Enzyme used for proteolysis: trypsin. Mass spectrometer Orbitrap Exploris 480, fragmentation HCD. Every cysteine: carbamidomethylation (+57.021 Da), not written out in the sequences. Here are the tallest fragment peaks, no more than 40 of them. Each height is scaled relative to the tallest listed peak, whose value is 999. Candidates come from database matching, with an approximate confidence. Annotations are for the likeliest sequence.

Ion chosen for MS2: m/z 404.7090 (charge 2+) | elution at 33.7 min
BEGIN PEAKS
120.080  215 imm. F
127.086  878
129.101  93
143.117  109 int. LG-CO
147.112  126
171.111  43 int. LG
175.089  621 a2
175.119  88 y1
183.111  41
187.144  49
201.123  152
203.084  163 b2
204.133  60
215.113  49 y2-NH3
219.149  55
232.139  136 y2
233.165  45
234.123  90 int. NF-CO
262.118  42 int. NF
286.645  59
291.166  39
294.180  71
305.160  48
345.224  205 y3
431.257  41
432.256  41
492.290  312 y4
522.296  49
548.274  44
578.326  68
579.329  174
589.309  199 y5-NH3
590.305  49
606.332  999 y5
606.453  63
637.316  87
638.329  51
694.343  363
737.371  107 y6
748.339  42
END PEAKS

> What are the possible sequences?
AMNFLGR
Confidence: 99%

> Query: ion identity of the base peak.
The annotation at m/z 606.332 is y5, which stands for the last 5 residues (NFLGR), charge 1+.